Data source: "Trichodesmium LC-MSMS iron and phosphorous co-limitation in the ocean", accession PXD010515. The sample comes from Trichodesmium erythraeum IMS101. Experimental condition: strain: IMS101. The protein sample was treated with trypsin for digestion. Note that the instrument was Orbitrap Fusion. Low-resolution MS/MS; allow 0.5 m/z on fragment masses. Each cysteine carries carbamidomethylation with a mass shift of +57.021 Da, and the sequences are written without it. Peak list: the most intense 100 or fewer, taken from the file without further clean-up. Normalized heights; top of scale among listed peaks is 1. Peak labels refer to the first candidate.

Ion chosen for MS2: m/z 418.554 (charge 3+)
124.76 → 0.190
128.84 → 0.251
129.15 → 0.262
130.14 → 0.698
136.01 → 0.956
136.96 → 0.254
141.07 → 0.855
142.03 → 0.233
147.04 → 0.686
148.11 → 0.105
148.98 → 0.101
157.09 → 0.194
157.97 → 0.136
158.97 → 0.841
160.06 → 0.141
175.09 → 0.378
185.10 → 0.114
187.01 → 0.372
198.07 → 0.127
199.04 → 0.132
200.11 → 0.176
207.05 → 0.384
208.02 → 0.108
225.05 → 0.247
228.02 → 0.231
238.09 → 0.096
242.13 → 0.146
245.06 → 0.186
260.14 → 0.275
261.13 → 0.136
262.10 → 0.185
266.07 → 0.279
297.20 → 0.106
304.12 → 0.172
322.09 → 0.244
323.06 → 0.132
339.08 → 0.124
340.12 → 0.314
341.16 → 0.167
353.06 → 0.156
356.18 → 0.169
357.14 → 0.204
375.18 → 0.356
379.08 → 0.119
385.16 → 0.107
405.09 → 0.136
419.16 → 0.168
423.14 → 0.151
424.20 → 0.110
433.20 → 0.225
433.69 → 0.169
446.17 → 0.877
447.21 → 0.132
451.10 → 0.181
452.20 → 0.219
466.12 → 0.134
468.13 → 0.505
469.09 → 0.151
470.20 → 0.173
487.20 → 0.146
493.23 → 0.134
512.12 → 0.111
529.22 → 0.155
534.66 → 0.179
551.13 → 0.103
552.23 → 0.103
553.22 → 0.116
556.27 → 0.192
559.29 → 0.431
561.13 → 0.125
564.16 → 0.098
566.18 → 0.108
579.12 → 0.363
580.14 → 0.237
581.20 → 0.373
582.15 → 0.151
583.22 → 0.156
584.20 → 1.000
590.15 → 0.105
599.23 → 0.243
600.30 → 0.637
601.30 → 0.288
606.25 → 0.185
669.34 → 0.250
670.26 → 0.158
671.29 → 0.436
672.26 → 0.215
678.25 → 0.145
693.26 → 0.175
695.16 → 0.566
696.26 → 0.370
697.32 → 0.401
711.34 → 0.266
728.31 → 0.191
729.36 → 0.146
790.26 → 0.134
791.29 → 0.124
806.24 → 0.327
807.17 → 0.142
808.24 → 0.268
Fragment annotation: 147.04 (y1+ +K), 260.14 (y2+ +L), 487.20 (y4+ +NL), 600.30 (y5+ +L), 728.31 (y6+ +Q), 433.20 (y7++ +H), 187.01 (b2+ +GE), 158.97 (a2+), 601.30 (y5+ isotope)
Proposed peptide: GEDSHQLNLLK (99%)
PTMs: none
Elemental formula: C53H88N16O19
Calculated monoisotopic mass: 1252.6412 Da
Explained intensity: 15%
Bond coverage: 7 of 10
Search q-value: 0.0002
Protein match: Phytanoyl-CoA dioxygenase (Tery_3102, Q10ZT9)
Position in protein: 265-275
Precursor neutral mass: 1252.640 Da
Order taken from the database: G1-E2, D3-S4, N8-L9